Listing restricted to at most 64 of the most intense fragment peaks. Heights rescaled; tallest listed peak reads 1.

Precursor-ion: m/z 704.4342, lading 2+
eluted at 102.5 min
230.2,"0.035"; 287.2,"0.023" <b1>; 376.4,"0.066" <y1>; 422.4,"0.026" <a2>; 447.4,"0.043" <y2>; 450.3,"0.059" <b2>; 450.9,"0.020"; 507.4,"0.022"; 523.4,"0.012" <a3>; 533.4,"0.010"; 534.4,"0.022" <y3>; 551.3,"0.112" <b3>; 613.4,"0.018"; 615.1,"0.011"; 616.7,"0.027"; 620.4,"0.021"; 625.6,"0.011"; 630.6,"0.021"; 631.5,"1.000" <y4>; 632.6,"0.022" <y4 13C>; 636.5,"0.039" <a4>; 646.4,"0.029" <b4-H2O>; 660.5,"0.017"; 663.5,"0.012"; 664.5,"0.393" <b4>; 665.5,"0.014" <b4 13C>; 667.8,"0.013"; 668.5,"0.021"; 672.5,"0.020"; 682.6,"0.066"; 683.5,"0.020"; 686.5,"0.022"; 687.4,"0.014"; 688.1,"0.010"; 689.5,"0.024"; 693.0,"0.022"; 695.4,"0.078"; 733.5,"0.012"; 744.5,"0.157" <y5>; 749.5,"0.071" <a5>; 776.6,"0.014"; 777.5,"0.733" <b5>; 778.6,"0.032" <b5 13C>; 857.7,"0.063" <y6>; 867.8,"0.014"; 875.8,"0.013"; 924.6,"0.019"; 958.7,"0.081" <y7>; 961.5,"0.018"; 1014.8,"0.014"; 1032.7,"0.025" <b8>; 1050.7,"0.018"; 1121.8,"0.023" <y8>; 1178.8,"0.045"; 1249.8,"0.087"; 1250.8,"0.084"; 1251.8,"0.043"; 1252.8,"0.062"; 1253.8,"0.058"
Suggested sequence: (tmt)-GYTLIPSAK(tmt), very strong
Calculated mass: 1406.8539 Da | Precursor error: -0.0 ppm | Share of listed intensity explained: 75% | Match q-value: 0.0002 | Protein's organism: Homo sapiens | Order taken from the database: none

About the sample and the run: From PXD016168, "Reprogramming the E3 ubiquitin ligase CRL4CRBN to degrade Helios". The sample comes from Homo sapiens. Sample details: run type: fraction series; strain: Jurkat; material: cells; health: T-cell acute lymphoblastic leukemia cell line; time: 4 hours; tmt channels: vehicle (DMSO) x3, ALV1 1 µM, ALV2 1 µM; fraction: 15. Enzyme used for proteolysis: trypsin. The peptide ions were fragmented by CID; the mass spectrometer was Orbitrap Fusion Lumos. MS2 resolution: low (0.5 m/z tolerance).